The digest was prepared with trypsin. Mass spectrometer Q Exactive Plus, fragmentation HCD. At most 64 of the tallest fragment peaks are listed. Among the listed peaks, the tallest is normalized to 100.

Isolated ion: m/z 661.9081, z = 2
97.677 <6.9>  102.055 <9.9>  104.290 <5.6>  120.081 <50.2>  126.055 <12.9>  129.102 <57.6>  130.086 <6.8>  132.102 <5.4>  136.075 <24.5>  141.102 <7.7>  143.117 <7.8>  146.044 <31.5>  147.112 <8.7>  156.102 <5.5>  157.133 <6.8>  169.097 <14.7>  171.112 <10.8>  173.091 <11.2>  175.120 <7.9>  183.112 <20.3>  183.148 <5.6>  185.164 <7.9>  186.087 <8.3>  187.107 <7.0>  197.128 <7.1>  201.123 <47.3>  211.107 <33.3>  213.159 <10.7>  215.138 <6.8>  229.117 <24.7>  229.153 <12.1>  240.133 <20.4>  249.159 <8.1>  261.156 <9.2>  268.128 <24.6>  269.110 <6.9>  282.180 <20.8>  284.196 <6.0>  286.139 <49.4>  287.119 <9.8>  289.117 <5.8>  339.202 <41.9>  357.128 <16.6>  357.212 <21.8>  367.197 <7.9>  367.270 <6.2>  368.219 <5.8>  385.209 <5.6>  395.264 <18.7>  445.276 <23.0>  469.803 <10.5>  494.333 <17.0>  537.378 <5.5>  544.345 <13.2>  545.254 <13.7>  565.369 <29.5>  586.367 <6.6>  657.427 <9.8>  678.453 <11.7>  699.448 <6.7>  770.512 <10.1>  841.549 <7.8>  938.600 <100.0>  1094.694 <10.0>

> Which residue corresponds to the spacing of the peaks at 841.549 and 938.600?
gap=97.051; residue=proline (P); residue mass=97.053

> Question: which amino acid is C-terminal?
That is lysine (K).

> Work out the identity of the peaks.
102.06,a1
129.10,y1-H2O
130.09,y1-NH3
141.10,internal PA-CO
143.12,internal VA-CO
147.11,y1
169.10,internal PA
171.11,internal VA
185.16,internal LV-CO
197.13,internal VP
201.12,a2
211.11,b2-H2O
213.16,internal LV
229.12,b2
261.16,y2
268.13,b3-H2O
269.11,b3-NH3
282.18,internal PAL
284.20,internal LVA
286.14,b3
357.21,y3-NH3
367.20,b4-H2O
385.21,b4
395.26,internal PALL
445.28,y4
469.80,y9++
494.33,internal PALLV
544.35,y5
565.37,internal PALLVA
657.43,y6
770.51,y7
841.55,y8
938.60,y9
1094.69,y11

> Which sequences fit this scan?
Q[Deamidated]VGVPALLVALNK
P(correct): 99%
Next best: none

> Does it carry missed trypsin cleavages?
No site was missed.

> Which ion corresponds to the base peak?
m/z 938.600 is y9: the last 9 residues (PALLVALNK), charge 1+.

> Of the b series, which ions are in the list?
b2, b3 and b4.